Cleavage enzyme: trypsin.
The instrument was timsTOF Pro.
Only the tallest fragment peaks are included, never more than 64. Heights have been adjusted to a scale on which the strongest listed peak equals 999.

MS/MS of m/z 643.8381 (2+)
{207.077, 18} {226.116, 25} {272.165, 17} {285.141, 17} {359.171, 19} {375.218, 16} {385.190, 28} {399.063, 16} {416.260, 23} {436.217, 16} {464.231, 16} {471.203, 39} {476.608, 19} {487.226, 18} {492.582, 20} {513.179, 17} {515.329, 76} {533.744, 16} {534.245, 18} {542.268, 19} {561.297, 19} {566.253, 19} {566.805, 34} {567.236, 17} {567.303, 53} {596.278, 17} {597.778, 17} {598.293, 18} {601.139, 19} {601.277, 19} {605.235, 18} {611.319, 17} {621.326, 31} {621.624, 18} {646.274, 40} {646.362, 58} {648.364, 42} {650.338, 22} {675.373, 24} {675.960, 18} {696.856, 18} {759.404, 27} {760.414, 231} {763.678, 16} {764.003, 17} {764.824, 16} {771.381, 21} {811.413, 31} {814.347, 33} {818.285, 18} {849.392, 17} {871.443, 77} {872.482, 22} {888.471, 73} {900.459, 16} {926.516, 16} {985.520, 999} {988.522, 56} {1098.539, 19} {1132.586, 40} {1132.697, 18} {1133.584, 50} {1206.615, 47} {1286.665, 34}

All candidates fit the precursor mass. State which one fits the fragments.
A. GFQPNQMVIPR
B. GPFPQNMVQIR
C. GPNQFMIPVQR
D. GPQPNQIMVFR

Choice B (GPFPQNMVQIR). Tally of matched b and y ions: 0 for A, 8 for B, 2 for C and 2 for D.

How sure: secure
Fragment ions: {"y3+": 416.260, "y4+": 515.329, "y5+": 646.362, "y6+": 760.414, "y7+": 888.471, "y8+": 985.520, "y9+": 1132.586, "y9++": 566.805, "y7-NH3+": 871.443, "parent+": 1286.665, "int PQ": 226.116, "int MVQ": 359.171, "int PQNM": 471.203, "int FPQN": 487.226, "y9+ isotope": 1133.584}